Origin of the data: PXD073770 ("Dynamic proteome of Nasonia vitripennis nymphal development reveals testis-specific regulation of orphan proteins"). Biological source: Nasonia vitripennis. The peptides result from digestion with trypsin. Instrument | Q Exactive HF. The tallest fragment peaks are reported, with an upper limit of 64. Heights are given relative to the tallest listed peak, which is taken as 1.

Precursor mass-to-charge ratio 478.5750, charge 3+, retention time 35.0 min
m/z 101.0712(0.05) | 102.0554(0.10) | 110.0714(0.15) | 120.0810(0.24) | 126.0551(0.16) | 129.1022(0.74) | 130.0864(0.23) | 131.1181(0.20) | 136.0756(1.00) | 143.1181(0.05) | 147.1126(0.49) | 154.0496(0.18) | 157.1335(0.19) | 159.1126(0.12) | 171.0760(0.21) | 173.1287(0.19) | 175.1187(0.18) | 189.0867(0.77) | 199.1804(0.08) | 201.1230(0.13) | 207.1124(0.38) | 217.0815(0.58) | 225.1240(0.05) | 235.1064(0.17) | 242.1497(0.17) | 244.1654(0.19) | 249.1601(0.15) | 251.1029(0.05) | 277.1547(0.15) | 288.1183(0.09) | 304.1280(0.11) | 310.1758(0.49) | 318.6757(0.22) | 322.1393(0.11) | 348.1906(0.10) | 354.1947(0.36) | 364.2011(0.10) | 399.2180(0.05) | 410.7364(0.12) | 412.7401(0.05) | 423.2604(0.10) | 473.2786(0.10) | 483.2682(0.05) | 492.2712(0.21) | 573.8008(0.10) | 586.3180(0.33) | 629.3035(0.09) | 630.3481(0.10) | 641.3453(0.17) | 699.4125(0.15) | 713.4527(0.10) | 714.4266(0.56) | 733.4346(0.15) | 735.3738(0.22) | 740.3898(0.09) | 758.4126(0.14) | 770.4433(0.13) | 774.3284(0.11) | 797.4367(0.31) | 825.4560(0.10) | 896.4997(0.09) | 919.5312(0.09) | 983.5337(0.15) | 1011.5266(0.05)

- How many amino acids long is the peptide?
  Its length is 13 residues.

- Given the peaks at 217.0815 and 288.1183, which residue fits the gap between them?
  Gap 71.0368: alanine (A), residue mass 71.0371.

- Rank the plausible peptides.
  SEAYSVGVHM[Oxidation]LPK - 99%

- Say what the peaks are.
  {"136.0756": "imm(Y)", "189.0867": "a2+", "129.1022": "y1-H2O+", "217.0815": "b2+", "147.1126": "y1+", "797.4367": "y7+", "130.0864": "y1-NH3+", "492.2712": "y9++", "244.1654": "y2+", "641.3453": "y5+", "983.5337": "y9+", "110.0714": "imm(H)", "733.4346": "y7-CH4SO+", "322.1393": "internal AYS", "304.1280": "internal AYS-H2O", "573.8008": "y10++", "102.0554": "imm(E)", "919.5312": "y9-CH4SO+", "288.1183": "b3+", "896.4997": "y8+", "399.2180": "y7++", "483.2682": "y9-H2O++"}
Probably mixed in: RKESYAIYIYK (3+, m/z 478.60): y2+ 310.1758, y3+ 423.2604, b6+ 735.3738, y6+ 770.4433, b8+ 1011.5266